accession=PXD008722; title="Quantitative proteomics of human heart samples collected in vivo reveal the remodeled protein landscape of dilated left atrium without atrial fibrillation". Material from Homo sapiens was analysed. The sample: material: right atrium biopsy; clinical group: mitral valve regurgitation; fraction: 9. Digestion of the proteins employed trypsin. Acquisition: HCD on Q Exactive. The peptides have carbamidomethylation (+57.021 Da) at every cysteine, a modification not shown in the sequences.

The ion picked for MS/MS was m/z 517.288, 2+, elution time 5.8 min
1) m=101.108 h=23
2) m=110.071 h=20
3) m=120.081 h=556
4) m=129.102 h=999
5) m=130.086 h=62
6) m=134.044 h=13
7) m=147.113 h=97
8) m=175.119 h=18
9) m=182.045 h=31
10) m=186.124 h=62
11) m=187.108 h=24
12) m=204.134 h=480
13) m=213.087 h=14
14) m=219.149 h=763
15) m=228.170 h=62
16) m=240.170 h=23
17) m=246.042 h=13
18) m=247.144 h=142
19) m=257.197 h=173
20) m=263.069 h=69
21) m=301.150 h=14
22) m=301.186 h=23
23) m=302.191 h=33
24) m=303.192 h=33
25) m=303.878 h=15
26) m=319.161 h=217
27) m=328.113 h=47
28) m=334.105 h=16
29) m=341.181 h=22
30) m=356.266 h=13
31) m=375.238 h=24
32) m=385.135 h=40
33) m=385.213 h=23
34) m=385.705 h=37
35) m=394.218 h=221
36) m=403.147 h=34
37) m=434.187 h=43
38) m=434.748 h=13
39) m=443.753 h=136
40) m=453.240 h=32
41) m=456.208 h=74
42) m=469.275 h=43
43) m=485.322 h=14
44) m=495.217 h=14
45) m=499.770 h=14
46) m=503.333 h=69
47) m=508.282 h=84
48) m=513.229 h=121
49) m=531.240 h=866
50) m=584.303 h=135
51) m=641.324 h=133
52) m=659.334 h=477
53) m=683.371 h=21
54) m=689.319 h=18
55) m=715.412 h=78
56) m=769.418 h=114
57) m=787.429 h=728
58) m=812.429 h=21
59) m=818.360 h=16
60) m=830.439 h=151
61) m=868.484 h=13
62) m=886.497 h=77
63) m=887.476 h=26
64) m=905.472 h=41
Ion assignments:
mz,ion
147.11,y1
204.13,y2
319.16,y3
434.19,y4
531.24,y5
659.33,y6
787.43,y7
394.22,y7++
886.50,y8
443.75,y8++
247.14,b2
375.24,b3
503.33,b4
715.41,b6
830.44,b7
129.10,y1-H2O
130.09,y1-NH3
186.12,y2-H2O
187.11,y2-NH3
301.15,y3-H2O
513.23,y5-H2O
641.32,y6-H2O
769.42,y7-H2O
385.21,y7-H2O++
385.71,y7-NH3++
868.48,y8-H2O
434.75,y8-H2O++
485.32,b4-H2O
812.43,b7-H2O
219.15,a2
508.28,precursor-H2O++
213.09,int PD
228.17,int VK
257.20,int KK
328.11,int PDD
341.18,int KPD
356.27,int VKK
385.14,int PDDG
456.21,int KPDD
469.28,int KKPD
101.11,imm K
120.08,imm F
Shortlist:
* FVKKPDDGK (confidence 0.99)
Protein match: Lactoylglutathione lyase (GLO1, Q04760) | Protein positions: 149-157 | Species: Homo sapiens | Observed mass: 1032.561 Da